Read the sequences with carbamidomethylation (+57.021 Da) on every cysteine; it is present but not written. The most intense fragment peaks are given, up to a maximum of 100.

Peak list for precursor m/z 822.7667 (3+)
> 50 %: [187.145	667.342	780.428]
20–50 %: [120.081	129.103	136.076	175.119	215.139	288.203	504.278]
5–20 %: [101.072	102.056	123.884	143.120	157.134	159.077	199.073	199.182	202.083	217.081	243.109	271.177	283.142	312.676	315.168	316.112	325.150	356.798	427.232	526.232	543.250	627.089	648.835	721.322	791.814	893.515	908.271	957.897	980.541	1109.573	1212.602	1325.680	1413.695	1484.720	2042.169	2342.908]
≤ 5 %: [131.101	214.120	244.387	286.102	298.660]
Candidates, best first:
1) TILSNVNQLASDTESLIYSELR - 0.90
Modifications: none; Precursor error: +5.4 ppm; Intensity explained: 69%; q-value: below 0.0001; From protein: Methyl-accepting chemotaxis protein (FUT82_12410, A0AAE6IUZ8); Stretches of unproven order: T1-I2, L3-E14, S19-E20
Fragment annotation: [(101.072, "immonium Q"), (102.056, "immonium E"), (136.076, "immonium Y"), (159.077, "AS internal"), (175.119, "y1+"), (187.145, "a2+"), (199.073, "DT-H2O internal"), (202.083, "SN internal"), (214.120, "NV internal"), (215.139, "b2+"), (217.081, "DT internal"), (243.109, "NQ internal"), (271.177, "y2-NH3+"), (288.203, "y2+"), (315.168, "LSN internal"), (427.232, "NQLA internal"), (504.278, "y4+"), (667.342, "y5+"), (780.428, "y6+"), (893.515, "y7+"), (980.541, "y8+")]

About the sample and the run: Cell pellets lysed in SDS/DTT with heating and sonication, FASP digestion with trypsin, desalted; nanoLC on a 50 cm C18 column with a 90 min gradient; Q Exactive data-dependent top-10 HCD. Sample details: material: cell pellet. Protease: trypsin. The measurements were made on Q Exactive.